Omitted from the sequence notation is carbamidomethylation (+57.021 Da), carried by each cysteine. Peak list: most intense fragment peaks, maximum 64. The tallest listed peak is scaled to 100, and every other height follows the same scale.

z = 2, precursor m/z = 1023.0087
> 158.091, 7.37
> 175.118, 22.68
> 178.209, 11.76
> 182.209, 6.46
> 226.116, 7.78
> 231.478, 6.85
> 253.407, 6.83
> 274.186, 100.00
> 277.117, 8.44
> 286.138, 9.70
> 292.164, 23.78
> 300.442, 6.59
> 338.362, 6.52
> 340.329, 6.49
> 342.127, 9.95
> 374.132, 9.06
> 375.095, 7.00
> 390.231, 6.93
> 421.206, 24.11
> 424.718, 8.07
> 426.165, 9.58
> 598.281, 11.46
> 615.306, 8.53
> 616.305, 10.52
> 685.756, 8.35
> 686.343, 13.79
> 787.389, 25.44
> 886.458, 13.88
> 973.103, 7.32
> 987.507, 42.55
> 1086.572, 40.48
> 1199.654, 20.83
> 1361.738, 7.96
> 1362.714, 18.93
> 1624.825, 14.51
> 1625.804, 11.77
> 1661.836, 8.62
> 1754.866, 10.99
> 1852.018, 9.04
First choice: YKEFDYIVTVTAPEDVR - 99%
Mods: none | Error: -6.1 ppm | Bonds covered: 12 of 16 | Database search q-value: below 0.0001 | Source protein: Dephospho-CoA kinase (coaE, A5FE89) | Position in protein: 120-136 | Protein's organism: Flavobacterium johnsoniae | Stretches of unproven order: Y1-K2, F4-D5, P13-D15
Explained peaks: {"y(1)": 175.118, "y(2)": 274.186, "y(5)": 615.306, "y(6)": 686.343, "y(7)": 787.389, "y(8)": 886.458, "y(9)": 987.507, "y(10)": 1086.572, "y(11)": 1199.654, "y(12)": 1362.714, "y(14)": 1624.825, "b(2)": 292.164, "b(3)": 421.206, "y(1)-17": 158.091, "y(5)-17": 598.281, "internal EF": 277.117, "internal PED": 342.127, "internal FDY": 426.165}

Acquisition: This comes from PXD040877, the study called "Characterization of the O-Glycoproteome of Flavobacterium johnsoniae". This sample is of Flavobacterium johnsoniae UW101 origin. The sample: strain: UW101; material: soluble fraction; extract: SDS-PAGE gel bands, trypsin digest. Proteins were cut into peptides with trypsin. The mass spectrometer was Orbitrap Fusion Lumos.